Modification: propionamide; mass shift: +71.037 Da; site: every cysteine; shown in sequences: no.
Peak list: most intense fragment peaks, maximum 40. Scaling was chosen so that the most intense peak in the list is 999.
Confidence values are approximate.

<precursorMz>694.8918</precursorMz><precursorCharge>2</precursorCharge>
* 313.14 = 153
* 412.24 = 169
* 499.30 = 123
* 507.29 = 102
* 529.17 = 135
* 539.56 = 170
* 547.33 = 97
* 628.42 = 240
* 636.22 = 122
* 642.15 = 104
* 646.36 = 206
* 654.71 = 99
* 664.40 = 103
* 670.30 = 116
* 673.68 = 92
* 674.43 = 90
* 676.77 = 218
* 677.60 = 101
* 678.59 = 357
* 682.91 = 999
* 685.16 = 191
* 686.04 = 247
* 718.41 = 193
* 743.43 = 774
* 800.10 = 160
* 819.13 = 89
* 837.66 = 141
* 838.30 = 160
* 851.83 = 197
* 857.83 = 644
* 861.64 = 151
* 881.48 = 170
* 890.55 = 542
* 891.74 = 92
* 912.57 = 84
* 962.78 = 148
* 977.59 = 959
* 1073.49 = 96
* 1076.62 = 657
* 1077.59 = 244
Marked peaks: y5 = 547.33, y7 +PV = 743.43, y8 +F = 890.55, y9 +S = 977.59, y10 +V = 1076.62, b4 = 313.14, b5 +V = 412.24, b6 +S = 499.30, b7-H2O or y6-H2O = 628.42, y6 or b7 = 646.36, prec-H2O 2+ = 686.04, y8 isotope = 891.74, y10 isotope = 1077.59
Peptide: AAAVVSFPVSAELK
ID confidence: probable
Other candidates: none
Modifications: none
Calculated monoisotopic mass: 1387.7711 Da
Precursor error: -1.5 ppm
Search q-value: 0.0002
Order not fixed by the main ion series: A1-V4, P8-V9, S10-K14

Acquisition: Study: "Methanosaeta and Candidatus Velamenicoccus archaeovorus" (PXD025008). Recorded for this sample: run type: fraction series; organism: Methanosaeta and Candidatus Velamenicoccus archaeovorus (enrichment culture); material: cells; medium: methanogenic medium with limonene as carbon source; extract: 10 000 S pellet (10kS cells); fraction: gel slice 02. Digestion was done with trypsin. Fragmentation: CID; instrument: LTQ Orbitrap Velos. Fragment masses are of low resolution, good to about 0.5 m/z.